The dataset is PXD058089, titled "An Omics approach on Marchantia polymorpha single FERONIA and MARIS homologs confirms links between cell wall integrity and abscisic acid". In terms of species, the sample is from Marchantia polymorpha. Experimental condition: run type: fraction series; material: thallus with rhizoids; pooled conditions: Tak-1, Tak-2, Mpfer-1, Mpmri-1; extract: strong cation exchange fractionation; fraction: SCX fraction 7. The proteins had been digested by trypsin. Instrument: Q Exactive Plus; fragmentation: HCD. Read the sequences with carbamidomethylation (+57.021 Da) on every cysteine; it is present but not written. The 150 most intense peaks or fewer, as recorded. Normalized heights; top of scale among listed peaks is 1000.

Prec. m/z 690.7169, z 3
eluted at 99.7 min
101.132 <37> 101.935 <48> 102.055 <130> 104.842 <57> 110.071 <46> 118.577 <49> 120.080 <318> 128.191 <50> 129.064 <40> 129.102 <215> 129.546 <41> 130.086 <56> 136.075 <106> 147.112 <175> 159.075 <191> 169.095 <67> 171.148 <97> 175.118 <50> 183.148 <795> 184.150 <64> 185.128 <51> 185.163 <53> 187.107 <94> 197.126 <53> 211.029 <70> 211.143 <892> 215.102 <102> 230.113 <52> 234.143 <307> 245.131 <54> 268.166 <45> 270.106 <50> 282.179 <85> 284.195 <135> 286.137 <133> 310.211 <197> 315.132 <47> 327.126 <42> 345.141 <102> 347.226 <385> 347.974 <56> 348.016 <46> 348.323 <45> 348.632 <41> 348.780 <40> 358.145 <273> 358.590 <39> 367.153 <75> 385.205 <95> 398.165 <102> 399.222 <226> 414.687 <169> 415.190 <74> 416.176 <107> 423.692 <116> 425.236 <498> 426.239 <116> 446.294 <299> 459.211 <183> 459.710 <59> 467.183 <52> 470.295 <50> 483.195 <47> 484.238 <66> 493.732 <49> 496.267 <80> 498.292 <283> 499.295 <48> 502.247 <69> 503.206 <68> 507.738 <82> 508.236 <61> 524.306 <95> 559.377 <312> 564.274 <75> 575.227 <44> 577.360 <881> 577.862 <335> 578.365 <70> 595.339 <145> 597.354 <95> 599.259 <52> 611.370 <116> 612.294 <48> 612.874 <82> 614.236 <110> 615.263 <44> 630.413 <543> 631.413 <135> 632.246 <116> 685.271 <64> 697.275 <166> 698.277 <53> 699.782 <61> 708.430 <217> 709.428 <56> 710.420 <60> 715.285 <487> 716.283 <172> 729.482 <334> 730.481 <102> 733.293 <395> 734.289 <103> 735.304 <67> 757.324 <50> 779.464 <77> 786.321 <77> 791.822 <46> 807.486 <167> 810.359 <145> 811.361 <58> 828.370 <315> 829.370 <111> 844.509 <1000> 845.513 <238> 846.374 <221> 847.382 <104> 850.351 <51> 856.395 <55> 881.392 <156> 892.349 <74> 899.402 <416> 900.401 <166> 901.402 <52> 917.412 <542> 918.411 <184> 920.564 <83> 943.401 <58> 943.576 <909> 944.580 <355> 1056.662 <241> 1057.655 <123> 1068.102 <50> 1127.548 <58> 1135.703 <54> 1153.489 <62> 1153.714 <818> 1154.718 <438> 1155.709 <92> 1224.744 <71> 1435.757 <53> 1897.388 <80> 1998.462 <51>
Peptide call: TGADASETLAPLVDVALVLSK
Probability correct: 99%
Mods: none
Molecular formula: C91H156N22O32
Monoisotopic mass: 2069.1256 Da
Precursor error: +1.6 ppm
Residues whose order the peaks leave open: T1-G2
Peak annotations: 844.509 y8, 943.576 y9, 211.143 PL internal, 577.360 y11++, 1153.714 y11, 183.148 PL-CO internal, 630.413 y6, 917.412 b10, 425.236 PLVD internal, 715.285 b8-H2O, 1154.718 y11 M+1, 899.402 b10-H2O, 733.293 b8, 347.226 y3, 944.580 y9 M+1, 577.862 y11++ M+1, 729.482 y7, 828.370 b9-H2O, 559.377 y5, 234.143 y2, 446.294 y4, 1056.662 y10, 845.513 y8 M+1, 399.222 DVAL internal, 846.374 b9, 129.102 y1-H2O, 310.211 PLV internal, 159.075 b2, 918.411 b10 M+1, 147.112 y1, 716.283 b8-H2O M+1, 900.401 b10-H2O M+1, 595.339 PLVDVA internal, 284.195 VAL internal, 631.413 y6 M+1, 286.137 DVA internal, 102.055 imm. E, 426.239 PLVD internal M+1, 632.246 b7, 829.370 b9-H2O M+1, 614.236 b7-H2O, 416.176 b5, 847.382 b9 M+1, 215.102 VD internal, 398.165 b5-H2O, 730.481 y7 M+1, 345.141 b4, 524.306 PLVDV internal, 385.205 VDVA internal, 187.107 VD-CO internal, 282.179 LAP internal, 612.874 y12++, 1224.744 y12, 578.365 y11++ M+2, 503.206 b6, 169.095 AP internal, 184.150 PL-CO internal M+1, 1127.548 b12, 130.086 y1-NH3, 1135.703 y11-H2O, 230.113 b3, 901.402 b10-H2O M+2, 185.128 LA internal, 327.126 b4-H2O, 129.064 GA internal